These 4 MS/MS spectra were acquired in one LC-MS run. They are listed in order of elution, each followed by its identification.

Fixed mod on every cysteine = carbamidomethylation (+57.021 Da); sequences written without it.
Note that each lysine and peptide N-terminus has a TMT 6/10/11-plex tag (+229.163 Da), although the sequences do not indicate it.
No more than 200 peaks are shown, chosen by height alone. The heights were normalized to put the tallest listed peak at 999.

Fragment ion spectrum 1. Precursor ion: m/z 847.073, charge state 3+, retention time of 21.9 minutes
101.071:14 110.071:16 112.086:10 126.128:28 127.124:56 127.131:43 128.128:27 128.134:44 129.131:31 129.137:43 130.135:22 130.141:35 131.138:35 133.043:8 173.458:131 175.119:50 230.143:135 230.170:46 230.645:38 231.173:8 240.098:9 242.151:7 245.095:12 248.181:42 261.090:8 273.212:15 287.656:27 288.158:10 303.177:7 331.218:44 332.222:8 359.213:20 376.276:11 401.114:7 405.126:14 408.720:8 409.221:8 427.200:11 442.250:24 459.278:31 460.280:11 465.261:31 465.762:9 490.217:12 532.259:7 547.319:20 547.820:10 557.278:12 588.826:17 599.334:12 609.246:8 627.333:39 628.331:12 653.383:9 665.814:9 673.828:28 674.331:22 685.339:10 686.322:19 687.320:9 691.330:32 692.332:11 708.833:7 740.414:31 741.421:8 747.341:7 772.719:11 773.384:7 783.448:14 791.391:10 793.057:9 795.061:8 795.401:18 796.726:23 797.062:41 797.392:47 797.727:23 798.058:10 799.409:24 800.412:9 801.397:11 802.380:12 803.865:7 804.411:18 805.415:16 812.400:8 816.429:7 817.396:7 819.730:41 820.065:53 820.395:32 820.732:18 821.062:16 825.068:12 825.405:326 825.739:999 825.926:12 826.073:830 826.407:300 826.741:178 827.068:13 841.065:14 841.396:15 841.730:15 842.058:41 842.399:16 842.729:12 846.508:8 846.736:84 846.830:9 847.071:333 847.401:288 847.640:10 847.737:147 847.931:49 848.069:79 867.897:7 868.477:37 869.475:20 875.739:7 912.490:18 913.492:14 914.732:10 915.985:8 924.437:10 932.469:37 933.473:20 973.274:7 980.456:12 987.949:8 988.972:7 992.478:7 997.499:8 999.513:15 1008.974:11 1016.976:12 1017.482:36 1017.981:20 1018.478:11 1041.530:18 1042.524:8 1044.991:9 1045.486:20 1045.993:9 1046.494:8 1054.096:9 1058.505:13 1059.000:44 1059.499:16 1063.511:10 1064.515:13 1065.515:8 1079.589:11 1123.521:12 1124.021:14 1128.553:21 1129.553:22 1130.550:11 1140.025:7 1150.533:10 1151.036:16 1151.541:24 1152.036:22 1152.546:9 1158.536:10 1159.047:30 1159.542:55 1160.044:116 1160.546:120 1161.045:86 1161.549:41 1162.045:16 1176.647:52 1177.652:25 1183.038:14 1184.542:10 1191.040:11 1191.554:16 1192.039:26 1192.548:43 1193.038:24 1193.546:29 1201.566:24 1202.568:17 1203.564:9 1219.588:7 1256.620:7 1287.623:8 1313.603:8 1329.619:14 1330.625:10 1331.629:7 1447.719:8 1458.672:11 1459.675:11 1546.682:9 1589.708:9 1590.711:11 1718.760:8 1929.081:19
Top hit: EM[Oxidation]GQLQMEQCELLEDQRR selected as M+1 (99%)
Modified residues: oxidation on M2
Chemical formula: C99[13C]4H173N30[15N]O37S3
Calculated monoisotopic mass: 2537.1875 Da
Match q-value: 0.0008
Source protein: Coiled-coil domain-containing protein 136 (CCDC136, Q96JN2)
Species: Homo sapiens
Marked peaks: immonium Q 101.07 | immonium R-NH3 112.09 | reporter 126.13 | reporter 127.12 | reporter 127.13 | reporter 128.13 | reporter 128.13 | reporter 129.13 | reporter 129.14 | reporter 130.14 | reporter 130.14 | reporter 131.14 | immonium C(cam) 133.04 | y1 175.12 | y3(2+) 230.14 | whole tag 230.17 | y3(2+) iso1 230.65 | whole tag iso1 231.17 | y4(2+) 287.66 | y4(2+) iso1 288.16 | y2 331.22 | y2 iso1 332.22 | b1 359.21 | y6(2+) 408.72 | y6(2+) iso1 409.22 | y3-NH3 442.25 | y3 459.28 | y3 iso1 460.28 | y7(2+) 465.26 | y7(2+) iso1 465.76 | y4-NH3 557.28 | b4-CH4SO 627.33 | b4-CH4SO iso1 628.33 | y10(2+) 673.83 | y10(2+) iso1 674.33 | y5-H2O 685.34 | y5-NH3 686.32 | y5-NH3 iso1 687.32 | b4 691.33 | b4 iso1 692.33 | b5-CH4SO 740.41 | b5-CH4SO iso1 741.42 | y6-NH3 799.41 | y6-NH3 iso1 800.41 | y12(2+) 803.87 | b5 804.41 | b5 iso1 805.42 | y6 816.43 | p-CH4SO(3+) 825.41 | p-CH4SO(3+) iso1 825.74 | p-CH4SO(3+) iso2 826.07 | p-CH4SO(3+) iso3 826.41 | p-NH3(3+) 841.07 | p-NH3(3+) iso1 841.40 | p-NH3(3+) iso2 841.73 | p-NH3(3+) iso3 842.06 | p(3+) 846.74 | p(3+) iso1 847.07 | p(3+) iso2 847.40 | p(3+) iso3 847.74 | y13(2+) 867.90 | b6-CH4SO 868.48 | b6-CH4SO iso1 869.48 | y7-NH3 912.49 | y7-NH3 iso1 913.49 | y14(2+) 924.44 | b6 932.47 | b6 iso1 933.47 | b7-CH4SO 999.51 | y16(2+) 1016.98 | y16(2+) iso1 1017.48 | y16(2+) iso2 1017.98 | y16(2+) iso3 1018.48 | y8-NH3 1041.53 | y8-NH3 iso1 1042.52 | b7 1063.51 | b7 iso1 1064.52 | b7 iso2 1065.52 | b8-CH4SO 1128.55 | b8-CH4SO iso1 1129.55 | b8-CH4SO iso2 1130.55 | b8 1192.55 | b8 iso1 1193.55 | y9-NH3 1201.57 | y9-NH3 iso1 1202.57 | y9-NH3 iso2 1203.56 | b9-CH4SO 1256.62 | y10-NH3 1329.62 | y10-NH3 iso1 1330.63 | y10-NH3 iso2 1331.63 | y11-NH3 1458.67 | y11-NH3 iso1 1459.68 | y12-NH3 1589.71 | y12-NH3 iso1 1590.71

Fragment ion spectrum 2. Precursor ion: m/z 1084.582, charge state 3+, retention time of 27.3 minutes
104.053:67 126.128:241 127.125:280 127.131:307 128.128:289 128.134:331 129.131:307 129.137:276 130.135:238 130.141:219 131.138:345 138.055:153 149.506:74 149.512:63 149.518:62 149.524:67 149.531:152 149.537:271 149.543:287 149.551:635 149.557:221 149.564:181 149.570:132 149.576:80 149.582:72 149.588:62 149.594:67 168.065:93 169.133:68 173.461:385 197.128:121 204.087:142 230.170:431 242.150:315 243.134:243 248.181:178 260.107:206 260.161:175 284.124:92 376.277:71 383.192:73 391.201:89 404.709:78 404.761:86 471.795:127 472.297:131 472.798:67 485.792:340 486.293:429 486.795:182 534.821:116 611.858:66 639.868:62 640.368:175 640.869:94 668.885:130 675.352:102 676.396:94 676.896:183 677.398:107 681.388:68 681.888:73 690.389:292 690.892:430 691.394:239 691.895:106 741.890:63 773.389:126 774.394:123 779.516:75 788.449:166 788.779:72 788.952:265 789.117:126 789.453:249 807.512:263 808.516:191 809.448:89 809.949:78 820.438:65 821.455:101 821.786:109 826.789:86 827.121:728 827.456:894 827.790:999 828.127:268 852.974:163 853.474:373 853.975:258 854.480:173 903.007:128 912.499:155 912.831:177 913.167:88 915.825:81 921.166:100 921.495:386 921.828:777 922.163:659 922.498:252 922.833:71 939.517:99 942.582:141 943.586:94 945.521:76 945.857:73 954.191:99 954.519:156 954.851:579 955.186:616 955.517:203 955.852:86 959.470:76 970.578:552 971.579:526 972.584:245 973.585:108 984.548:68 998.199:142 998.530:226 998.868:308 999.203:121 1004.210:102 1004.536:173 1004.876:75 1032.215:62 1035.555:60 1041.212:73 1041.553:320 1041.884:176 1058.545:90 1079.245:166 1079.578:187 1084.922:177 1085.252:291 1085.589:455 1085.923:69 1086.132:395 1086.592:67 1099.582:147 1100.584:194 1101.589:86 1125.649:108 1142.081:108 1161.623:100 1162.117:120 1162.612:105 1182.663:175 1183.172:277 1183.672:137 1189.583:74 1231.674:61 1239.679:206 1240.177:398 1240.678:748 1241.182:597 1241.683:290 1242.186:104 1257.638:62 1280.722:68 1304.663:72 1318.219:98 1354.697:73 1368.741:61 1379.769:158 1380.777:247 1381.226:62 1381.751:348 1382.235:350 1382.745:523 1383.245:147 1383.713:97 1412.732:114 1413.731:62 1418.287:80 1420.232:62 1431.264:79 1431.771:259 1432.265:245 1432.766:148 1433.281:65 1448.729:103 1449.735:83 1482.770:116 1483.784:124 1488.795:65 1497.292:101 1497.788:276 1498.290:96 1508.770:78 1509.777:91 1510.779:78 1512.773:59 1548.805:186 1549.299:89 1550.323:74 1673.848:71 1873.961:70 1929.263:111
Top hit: GYKYPPGGTPVEVSKDDPGEVMQL selected as M+1 (90%)
Modified residues: only the fixed ones
Chemical formula: C138[13C]12H235N30[15N]3O44S
Calculated monoisotopic mass: 3249.7200 Da
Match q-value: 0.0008
Source protein: Isoform Polluks of Mitochondrial sheath formation-associated protein (MISFA, A0A0U1RRN3-2)
Species: Homo sapiens
Marked peaks: immonium M 104.05 | reporter 126.13 | reporter 127.13 | reporter 127.13 | reporter 128.13 | reporter 128.13 | reporter 129.13 | reporter 129.14 | reporter 130.14 | reporter 130.14 | reporter 131.14 | whole tag 230.17 | y2-H2O 242.15 | y2-NH3 243.13 | y2 260.16 | y3 391.20 | b4(2+) 485.79 | b4(2+) iso1 486.29 | b4(2+) iso2 486.80 | b8(2+) 639.87 | b8(2+) iso1 640.37 | b8(2+) iso2 640.87 | b9-H2O(2+) 681.39 | b9-H2O(2+) iso1 681.89 | b9(2+) 690.39 | b9(2+) iso1 690.89 | b9(2+) iso2 691.39 | b9(2+) iso3 691.90 | y7 773.39 | y7 iso1 774.39 | a3 779.52 | b11(2+) 788.45 | b11(2+) iso1 788.95 | b11(2+) iso2 789.45 | b3 807.51 | b3 iso1 808.52 | b12(2+) 852.97 | b12(2+) iso1 853.47 | b12(2+) iso2 853.98 | b12(2+) iso3 854.48 | a4 942.58 | a4 iso1 943.59 | b4 970.58 | b4 iso1 971.58 | b4 iso2 972.58 | b4 iso3 973.59 | b17(2+) 1239.68 | b17(2+) iso1 1240.18 | b17(2+) iso2 1240.68 | b17(2+) iso3 1241.18 | b9 1379.77 | b9 iso1 1380.78 | b20(2+) 1381.23 | y23(2+) 1482.77

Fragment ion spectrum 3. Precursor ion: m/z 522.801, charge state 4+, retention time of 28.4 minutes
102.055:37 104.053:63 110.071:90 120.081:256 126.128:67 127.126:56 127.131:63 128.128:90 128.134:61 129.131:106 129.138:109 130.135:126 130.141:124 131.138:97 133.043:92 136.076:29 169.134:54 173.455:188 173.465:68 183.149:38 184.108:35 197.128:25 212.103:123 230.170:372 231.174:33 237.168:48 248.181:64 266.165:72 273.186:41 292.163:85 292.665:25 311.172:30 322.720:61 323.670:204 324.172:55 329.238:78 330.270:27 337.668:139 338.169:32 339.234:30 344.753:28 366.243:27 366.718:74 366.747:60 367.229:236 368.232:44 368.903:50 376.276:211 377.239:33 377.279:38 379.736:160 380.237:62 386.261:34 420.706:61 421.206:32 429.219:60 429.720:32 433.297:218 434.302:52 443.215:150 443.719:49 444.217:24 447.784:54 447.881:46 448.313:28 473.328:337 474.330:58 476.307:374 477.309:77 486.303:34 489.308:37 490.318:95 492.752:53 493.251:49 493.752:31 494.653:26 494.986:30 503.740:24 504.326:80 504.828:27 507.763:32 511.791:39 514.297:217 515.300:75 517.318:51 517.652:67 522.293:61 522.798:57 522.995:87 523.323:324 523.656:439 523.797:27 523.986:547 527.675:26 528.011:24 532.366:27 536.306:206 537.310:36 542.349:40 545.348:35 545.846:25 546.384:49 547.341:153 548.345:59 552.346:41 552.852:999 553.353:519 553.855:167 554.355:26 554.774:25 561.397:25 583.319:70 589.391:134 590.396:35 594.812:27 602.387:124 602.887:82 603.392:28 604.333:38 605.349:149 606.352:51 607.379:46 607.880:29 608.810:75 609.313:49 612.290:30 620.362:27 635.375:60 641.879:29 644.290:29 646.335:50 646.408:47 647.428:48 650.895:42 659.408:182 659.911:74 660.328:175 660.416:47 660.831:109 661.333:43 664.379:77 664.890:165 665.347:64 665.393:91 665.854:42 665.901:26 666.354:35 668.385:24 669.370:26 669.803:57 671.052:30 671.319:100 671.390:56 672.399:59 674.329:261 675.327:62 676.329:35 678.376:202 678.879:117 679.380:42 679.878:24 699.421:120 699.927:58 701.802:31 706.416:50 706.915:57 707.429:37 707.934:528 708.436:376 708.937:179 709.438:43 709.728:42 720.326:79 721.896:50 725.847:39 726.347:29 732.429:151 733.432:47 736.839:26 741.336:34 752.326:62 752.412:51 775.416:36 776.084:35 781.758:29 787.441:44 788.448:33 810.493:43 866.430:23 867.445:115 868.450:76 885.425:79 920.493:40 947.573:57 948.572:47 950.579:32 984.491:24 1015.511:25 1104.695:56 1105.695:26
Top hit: FVEFDMKPVCK selected as M+1 (90%)
Modified residues: only the fixed ones
Chemical formula: C88[13C]12H158N17[15N]3O23S2
Calculated monoisotopic mass: 2086.1564 Da
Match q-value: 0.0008
Marked peaks: immonium E 102.06 | immonium M 104.05 | immonium F 120.08 | reporter 126.13 | reporter 127.13 | reporter 127.13 | reporter 128.13 | reporter 128.13 | reporter 129.13 | reporter 129.14 | reporter 130.14 | reporter 130.14 | reporter 131.14 | immonium C(cam) 133.04 | whole tag 230.17 | whole tag iso1 231.17 | y4(2+) 366.72 | y1 376.28 | b1 377.24 | y1 iso1 377.28 | a2 448.31 | b2 476.31 | b2 iso1 477.31 | y2 536.31 | y2 iso1 537.31 | y5(2+) 545.35 | y5(2+) iso1 545.85 | b3 605.35 | b3 iso1 606.35 | y3 635.38 | y7(2+) 668.39 | b7-H2O(2+) 669.37 | b7(2+) 678.38 | b7(2+) iso1 678.88 | b7(2+) iso2 679.38 | b7(2+) iso3 679.88 | y4 732.43 | y4 iso1 733.43 | b4 752.41 | b5 867.45 | b5 iso1 868.45

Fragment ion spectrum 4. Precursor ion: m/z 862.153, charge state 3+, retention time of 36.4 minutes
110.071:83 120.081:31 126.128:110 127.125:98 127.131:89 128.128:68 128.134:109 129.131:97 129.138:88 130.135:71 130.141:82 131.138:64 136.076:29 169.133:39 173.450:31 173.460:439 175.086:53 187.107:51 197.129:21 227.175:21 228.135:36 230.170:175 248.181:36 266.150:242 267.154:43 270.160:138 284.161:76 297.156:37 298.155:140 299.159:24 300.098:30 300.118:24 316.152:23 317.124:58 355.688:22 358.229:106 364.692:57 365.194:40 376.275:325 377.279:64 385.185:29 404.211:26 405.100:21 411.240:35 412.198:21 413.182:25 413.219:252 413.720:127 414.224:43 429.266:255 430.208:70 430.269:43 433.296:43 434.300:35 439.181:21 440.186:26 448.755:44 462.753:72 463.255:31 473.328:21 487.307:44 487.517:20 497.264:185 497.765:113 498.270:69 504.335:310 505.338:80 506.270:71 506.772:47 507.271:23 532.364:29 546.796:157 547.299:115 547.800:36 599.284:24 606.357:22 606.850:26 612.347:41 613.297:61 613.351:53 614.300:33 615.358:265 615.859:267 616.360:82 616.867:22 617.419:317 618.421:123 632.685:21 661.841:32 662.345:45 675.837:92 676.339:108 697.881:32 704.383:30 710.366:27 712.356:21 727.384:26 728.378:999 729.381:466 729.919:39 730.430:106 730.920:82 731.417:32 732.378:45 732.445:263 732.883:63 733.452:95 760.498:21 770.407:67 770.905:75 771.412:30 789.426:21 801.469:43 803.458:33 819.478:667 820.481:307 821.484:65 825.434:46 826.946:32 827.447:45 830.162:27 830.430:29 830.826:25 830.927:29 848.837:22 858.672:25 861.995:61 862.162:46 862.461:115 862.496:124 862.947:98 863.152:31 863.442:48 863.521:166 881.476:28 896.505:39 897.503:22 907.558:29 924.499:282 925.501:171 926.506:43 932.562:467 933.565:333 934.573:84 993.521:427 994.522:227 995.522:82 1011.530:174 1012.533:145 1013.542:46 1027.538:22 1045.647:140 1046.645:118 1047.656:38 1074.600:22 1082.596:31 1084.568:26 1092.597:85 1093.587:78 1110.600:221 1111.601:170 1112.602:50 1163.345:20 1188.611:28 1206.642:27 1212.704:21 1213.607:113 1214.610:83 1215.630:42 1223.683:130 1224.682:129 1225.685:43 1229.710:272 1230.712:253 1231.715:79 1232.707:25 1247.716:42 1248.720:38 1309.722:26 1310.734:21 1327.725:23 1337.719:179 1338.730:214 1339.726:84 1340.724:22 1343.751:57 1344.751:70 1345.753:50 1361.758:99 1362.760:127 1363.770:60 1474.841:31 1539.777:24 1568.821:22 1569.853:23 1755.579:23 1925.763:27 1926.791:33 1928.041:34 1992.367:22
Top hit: QAPSDPVSVLNW[Oxidation]LLSDLQK (90%)
Modified residues: oxidation on W12
Chemical formula: C111[13C]8H192N26[15N]2O35
Calculated monoisotopic mass: 2583.4314 Da
Source protein: A-kinase anchor protein 4 (AKAP4, Q5JQC9)
Species: Homo sapiens
Marked peaks: reporter 126.13 | reporter 127.13 | reporter 127.13 | reporter 128.13 | reporter 128.13 | reporter 129.13 | reporter 129.14 | reporter 130.14 | reporter 130.14 | reporter 131.14 | int. PV-CO 169.13 | int. VS 187.11 | int. PV 197.13 | int. LL 227.18 | int. LN 228.14 | whole tag 230.17 | int. PVS-H2O 266.15 | int. PVS-H2O iso1 267.15 | int. PVS 284.16 | int. PSD 300.12 | int. LSD 316.15 | int. NW[Oxidation] 317.12 | b1 358.23 | y1 376.28 | y1 iso1 377.28 | b2 429.27 | int. LNW[Oxidation] 430.21 | b2 iso1 430.27 | y2-NH3 487.31 | y2 504.34 | y2 iso1 505.34 | b4 613.35 | y8-H2O(2+) 615.36 | y8-H2O(2+) iso1 615.86 | y8-H2O(2+) iso2 616.36 | y8-H2O(2+) iso3 616.87 | y3 617.42 | y3 iso1 618.42 | b5-H2O 710.37 | b5 728.38 | b5 iso1 729.38 | y4 732.45 | y4 iso1 733.45 | y5-H2O 801.47 | y5 819.48 | y5 iso1 820.48 | y5 iso2 821.48 | b6 825.43 | a7 896.51 | a7 iso1 897.50 | b7 924.50 | b7 iso1 925.50 | b7 iso2 926.51 | y6 932.56 | y6 iso1 933.57 | y6 iso2 934.57 | b8-H2O 993.52 | b8-H2O iso1 994.52 | b8-H2O iso2 995.52 | b8 1011.53 | b8 iso1 1012.53 | b8 iso2 1013.54 | y7 1045.65 | y7 iso1 1046.65 | y7 iso2 1047.66 | b9-H2O 1092.60 | b9 1110.60 | b9 iso1 1111.60 | b9 iso2 1112.60 | b10 1223.68 | b10 iso1 1224.68 | b10 iso2 1225.69 | y8-H2O 1229.71 | y8-H2O iso1 1230.71 | y8-H2O iso2 1231.72 | y8 1247.72 | y8 iso1 1248.72 | b11 1337.72 | b11 iso1 1338.73 | b11 iso2 1339.73 | b11 iso3 1340.72 | y9-H2O 1343.75 | y9-H2O iso1 1344.75 | y9-H2O iso2 1345.75 | y9 1361.76 | y9 iso1 1362.76 | y9 iso2 1363.77 | y10 1474.84

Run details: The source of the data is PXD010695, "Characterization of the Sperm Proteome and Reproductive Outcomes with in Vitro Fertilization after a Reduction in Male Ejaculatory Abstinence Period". Sample from Homo sapiens. Sample details: material: sperm from semen; clinical group: normal. Cleavage enzyme: trypsin. Spectra from Orbitrap Fusion, fragmentation method HCD.